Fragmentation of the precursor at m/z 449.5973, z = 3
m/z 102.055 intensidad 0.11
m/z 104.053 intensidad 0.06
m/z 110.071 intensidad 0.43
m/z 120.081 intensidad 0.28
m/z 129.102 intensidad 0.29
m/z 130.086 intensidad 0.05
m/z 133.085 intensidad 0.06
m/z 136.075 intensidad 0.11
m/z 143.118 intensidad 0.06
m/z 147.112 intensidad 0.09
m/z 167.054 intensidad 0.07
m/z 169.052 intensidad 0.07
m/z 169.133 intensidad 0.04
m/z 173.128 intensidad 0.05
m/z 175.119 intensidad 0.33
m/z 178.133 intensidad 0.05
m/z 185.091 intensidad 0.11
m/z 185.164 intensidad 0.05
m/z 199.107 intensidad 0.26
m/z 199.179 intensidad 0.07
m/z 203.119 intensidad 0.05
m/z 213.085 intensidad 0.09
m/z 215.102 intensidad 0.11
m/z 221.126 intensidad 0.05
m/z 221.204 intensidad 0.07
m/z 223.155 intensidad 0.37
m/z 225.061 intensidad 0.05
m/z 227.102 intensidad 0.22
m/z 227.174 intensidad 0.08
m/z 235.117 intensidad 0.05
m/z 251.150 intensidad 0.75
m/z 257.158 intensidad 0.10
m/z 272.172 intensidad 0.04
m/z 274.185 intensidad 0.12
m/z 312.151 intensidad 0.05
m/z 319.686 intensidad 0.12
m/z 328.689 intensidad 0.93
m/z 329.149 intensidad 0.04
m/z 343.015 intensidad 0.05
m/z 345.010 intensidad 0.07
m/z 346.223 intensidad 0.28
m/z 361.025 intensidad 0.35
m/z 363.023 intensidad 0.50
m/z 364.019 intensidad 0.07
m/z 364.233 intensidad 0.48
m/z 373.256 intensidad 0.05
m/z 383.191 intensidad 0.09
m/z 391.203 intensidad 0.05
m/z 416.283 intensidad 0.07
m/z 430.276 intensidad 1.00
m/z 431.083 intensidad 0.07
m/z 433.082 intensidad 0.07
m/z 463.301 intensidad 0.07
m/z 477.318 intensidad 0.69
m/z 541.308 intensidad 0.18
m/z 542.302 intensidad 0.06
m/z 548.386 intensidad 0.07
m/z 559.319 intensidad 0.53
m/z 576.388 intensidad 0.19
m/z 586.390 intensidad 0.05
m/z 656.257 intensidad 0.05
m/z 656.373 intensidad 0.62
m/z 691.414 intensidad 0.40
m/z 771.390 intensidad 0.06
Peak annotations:
m/z 175.119: y1 +R
m/z 274.185: y2 +V
m/z 373.256: y3 +V
m/z 430.276: y4 +G
m/z 559.319: y5 +E
m/z 656.373: y6 +P
m/z 328.689: y6(2+)
m/z 251.150: b2 +HL
m/z 364.233: b3 +L
m/z 477.318: b4 +L
m/z 576.388: b5 +V
m/z 691.414: b6 +D
m/z 257.158: y2-17
m/z 541.308: y5-18
m/z 319.686: y6-18(2+)
m/z 346.223: b3-18
m/z 223.155: a2
m/z 185.091: int(DP-28)
m/z 199.107: int(PE-28)
m/z 199.179: int(LL-28)
m/z 213.085: int(DP)
m/z 215.102: int(VD)
m/z 227.102: int(PE)
m/z 227.174: int(LL)
m/z 383.191: int(PEGV)
m/z 102.055: imm. E
m/z 110.071: imm. H
Peptide: HLLLVDPEGVVR [99%]
Modified residues: none; Elemental formula: C61H103N17O17; Calculated mass: 1345.7718 Da; Error: -1.3 ppm; Share of listed intensity explained: 72%; Backbone bonds with an ion: 10 of 11; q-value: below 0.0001

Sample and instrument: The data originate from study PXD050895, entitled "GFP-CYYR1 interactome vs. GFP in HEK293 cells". The sample derives from Homo sapiens. Conditions of this sample: strain: HEK293; material: cell lysate; extract: GFP-Trap affinity pull-down. The peptides result from digestion with trypsin. Instrument: Q Exactive HF-X; fragmentation: HCD.